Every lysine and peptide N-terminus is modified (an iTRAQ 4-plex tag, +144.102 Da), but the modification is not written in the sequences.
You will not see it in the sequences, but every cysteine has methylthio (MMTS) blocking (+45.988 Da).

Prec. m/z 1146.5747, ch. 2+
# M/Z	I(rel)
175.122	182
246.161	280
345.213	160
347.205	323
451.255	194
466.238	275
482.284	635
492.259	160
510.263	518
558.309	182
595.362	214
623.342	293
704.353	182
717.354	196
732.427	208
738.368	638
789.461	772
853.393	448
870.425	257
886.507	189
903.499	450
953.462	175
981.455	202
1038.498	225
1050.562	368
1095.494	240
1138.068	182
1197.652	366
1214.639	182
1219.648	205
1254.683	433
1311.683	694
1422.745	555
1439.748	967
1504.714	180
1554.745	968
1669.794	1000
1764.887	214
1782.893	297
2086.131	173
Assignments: 175.122 is y1 | 732.427 is y6 | 789.461 is y7 | 903.499 is y8 | 1050.562 is y9 | 1197.652 is y10 | 1254.683 is y11 | 1311.683 is y12 | 1439.748 is y13 | 1554.745 is y14 | 1669.794 is y15 | 1782.893 is y16 | 246.161 is b1 | 347.205 is b2 | 510.263 is b3 | 623.342 is b4 | 738.368 is b5 | 853.393 is b6 | 981.455 is b7 | 1038.498 is b8 | 1095.494 is b9 | 1422.745 is y13-NH3 | 1764.887 is y16-H2O | 492.259 is b3-H2O | 953.462 is a7 | 1138.068 is prec-NH3++
Interpretation: TTYLDDQGGFFNGPAIYLR
Est. probability: 99%
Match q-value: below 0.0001
Protein match: M61 family peptidase (DN052_15120, A0A2W1JZU6)
Location: 100-118
Species: Acidithiobacillus ferrooxidans
Neutral mass: 2291.135 Da
Order not shown by the fragments: P14-L18

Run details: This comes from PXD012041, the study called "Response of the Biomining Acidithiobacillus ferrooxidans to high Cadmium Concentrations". The sample under study is from Acidithiobacillus ferrooxidans ATCC 53993. Conditions of this sample: strain: ATCC 53993; material: cells; itraq mix: control (114), adapted to 100 mM CdSO4 (115), 60 min shock in 75 mM CdSO4 (116). Enzymatic digestion was performed using trypsin. Which instrument? TripleTOF 5600.